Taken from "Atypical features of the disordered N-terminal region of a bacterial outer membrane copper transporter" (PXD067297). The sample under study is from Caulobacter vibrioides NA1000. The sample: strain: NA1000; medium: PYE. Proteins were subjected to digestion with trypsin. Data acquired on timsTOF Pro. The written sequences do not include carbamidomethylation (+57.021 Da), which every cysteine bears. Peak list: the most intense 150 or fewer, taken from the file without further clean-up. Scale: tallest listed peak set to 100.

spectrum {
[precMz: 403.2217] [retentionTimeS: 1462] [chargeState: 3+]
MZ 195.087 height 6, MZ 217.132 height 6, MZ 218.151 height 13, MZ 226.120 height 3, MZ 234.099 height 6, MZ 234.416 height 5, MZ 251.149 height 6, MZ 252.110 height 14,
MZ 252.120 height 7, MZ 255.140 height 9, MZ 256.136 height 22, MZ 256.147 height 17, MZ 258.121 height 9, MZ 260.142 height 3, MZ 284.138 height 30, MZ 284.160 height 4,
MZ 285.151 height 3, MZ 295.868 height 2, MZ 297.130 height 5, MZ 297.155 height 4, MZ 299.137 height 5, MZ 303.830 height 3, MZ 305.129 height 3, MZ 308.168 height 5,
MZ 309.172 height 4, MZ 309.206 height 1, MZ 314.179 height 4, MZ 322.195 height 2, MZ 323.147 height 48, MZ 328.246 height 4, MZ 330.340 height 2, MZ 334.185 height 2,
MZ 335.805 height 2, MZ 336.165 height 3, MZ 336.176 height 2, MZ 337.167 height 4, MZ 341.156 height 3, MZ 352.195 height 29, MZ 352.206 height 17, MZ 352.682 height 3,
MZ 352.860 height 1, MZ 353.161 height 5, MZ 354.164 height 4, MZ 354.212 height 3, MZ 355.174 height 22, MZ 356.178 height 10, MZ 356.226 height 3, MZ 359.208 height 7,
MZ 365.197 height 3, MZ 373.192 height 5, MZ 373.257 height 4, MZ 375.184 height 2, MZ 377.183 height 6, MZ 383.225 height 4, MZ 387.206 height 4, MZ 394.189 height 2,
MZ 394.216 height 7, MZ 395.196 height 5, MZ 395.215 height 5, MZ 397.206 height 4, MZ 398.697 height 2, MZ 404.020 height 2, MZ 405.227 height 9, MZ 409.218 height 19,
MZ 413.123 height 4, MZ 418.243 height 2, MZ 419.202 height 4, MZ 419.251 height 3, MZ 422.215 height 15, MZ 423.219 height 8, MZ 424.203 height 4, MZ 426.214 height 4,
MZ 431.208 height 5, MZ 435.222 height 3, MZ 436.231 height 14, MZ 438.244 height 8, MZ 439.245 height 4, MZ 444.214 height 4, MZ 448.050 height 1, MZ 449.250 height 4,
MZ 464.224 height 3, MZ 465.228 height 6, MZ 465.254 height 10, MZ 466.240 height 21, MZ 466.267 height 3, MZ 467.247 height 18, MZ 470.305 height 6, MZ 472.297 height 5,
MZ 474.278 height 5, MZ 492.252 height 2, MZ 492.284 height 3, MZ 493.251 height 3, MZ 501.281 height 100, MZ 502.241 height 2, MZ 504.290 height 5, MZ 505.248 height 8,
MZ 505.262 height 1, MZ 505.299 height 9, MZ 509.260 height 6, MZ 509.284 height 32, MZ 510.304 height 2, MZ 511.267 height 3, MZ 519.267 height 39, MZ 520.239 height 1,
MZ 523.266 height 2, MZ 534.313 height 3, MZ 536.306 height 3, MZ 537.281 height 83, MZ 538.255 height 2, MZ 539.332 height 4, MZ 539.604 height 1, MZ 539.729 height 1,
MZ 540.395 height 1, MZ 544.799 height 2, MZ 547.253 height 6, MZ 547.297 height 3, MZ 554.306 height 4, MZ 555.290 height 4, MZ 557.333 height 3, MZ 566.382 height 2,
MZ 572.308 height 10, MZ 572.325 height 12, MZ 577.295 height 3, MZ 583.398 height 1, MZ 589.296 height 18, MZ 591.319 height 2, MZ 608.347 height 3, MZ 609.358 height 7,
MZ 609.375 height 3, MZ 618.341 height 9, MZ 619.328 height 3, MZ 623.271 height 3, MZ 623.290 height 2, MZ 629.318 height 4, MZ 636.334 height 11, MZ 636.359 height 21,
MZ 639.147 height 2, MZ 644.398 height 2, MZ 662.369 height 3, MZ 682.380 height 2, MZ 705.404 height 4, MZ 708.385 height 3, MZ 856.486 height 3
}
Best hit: TLHGGAVAPWAK [secure, 99%]
Precursor error: -6.3 ppm
Bond coverage: 7 of 11
Taxon: Caulobacter vibrioides
Precursor neutral mass: 1206.643 Da
What each peak is: 218.151 [y2], 501.281 [y4], 251.149 [y4^2], 572.325 [y5], 856.486 [y9], 352.195 [b3], 409.218 [b4], 466.240 [b5], 537.281 [b6], 636.359 [b7], 387.206 [y3-NH3], 555.290 [y5-NH3], 334.185 [b3-H2O], 519.267 [b6-H2O], 260.142 [b6-H2O^2], 618.341 [b7-H2O], 509.284 [a6], 252.110 [int(HGG)], 323.147 [int(HGGA)], 365.197 [int(LHGG)], 426.214 [int(APWA)]